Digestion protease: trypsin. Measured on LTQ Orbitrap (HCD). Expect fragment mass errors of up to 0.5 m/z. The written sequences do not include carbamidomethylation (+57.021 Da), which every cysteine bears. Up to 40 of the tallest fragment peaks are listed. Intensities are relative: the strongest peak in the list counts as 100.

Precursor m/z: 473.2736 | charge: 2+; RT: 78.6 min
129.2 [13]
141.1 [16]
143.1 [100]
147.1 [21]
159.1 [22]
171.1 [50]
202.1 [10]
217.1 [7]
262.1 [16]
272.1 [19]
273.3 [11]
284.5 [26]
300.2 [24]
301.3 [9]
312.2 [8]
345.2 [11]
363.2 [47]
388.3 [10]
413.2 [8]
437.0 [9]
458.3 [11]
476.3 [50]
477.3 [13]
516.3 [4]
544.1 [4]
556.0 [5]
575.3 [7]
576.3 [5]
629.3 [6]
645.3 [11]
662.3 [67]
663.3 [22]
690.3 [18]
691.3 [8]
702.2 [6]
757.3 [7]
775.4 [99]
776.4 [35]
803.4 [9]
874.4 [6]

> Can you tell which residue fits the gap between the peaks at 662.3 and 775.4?
The gap equals 113.1 and corresponds to leucine or isoleucine (L/I), which has a residue mass of 113.1.

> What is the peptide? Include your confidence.
1. AVLWLTDK (99%)

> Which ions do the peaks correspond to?
129.2  y1-H2O+
143.1  a2+
147.1  y1+
159.1  imm. W
171.1  b2+
262.1  y2+
345.2  y3-H2O+
363.2  y3+
388.3  y6++
458.3  y4-H2O+
476.3  y4+
477.3  y4+ isotope
645.3  y5-NH3+
662.3  y5+
663.3  y5+ isotope
757.3  y6-H2O+
775.4  y6+
776.4  y6+ isotope
874.4  y7+

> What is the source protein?
ATP-dependent 6-phosphofructokinase (pfkmb, A0AB13A7I7), residues 805 to 812.

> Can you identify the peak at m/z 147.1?
That's y1+ at m/z 147.1, in other words the last residue (K), charge 1+.

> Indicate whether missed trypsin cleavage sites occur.
None present.

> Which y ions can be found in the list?
y1, y2, y3, y4, y5, y6 and y7.